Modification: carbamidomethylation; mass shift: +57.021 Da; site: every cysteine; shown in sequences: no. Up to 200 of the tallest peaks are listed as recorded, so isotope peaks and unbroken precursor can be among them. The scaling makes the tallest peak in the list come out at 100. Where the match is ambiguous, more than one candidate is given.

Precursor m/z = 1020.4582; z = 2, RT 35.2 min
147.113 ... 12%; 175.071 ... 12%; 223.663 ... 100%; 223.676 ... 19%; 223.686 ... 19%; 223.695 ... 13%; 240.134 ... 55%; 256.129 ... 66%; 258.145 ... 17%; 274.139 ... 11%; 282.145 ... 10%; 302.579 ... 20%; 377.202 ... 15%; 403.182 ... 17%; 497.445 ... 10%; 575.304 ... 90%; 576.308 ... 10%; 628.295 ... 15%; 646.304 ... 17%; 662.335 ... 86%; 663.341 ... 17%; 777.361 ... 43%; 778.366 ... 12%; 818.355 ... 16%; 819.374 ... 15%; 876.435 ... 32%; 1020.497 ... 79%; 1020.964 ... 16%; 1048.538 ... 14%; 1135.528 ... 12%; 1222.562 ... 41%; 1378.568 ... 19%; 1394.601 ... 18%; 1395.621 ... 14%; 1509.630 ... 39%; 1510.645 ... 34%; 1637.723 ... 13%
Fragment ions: y1 = 147.113, y3 = 377.202, y5 = 575.304, y6 = 662.335, y7 = 777.361, y8 = 876.435, y10 = 1135.528, y11 = 1222.562, y13 = 1394.601, y14 = 1509.630, y15 = 1637.723, y15^2 = 819.374, b2 = 175.071, b3 = 274.139, b4 = 403.182, b6 = 646.304, b8 = 818.355, b13 = 1378.568, y2-H2O = 258.145, b3-H2O = 256.129, b6-H2O = 628.295, y5 13C = 576.308, y6 13C = 663.341, y7 13C = 778.366, y14 13C = 1510.645
Putative peptide: SSVEKDGDSMQVDSPTTEK [99%]
Modified residues: none | Formula: C81H134N22O37S | Backbone bonds with an ion: 13 of 18 | Protein's organism: Cajanus cajan | Neutral mass: 2038.902 Da | Order taken from the database: G7-D8, M10-Q11, P15-T16, T17-E18

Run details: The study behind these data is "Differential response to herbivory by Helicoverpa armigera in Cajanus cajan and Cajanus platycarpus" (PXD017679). Organism: Cajanus cajan. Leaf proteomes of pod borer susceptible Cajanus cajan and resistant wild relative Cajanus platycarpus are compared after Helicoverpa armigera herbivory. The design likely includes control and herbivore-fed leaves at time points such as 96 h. Experimental condition: material: leaf. The sample was digested using trypsin. Source instrument: Q Exactive HF.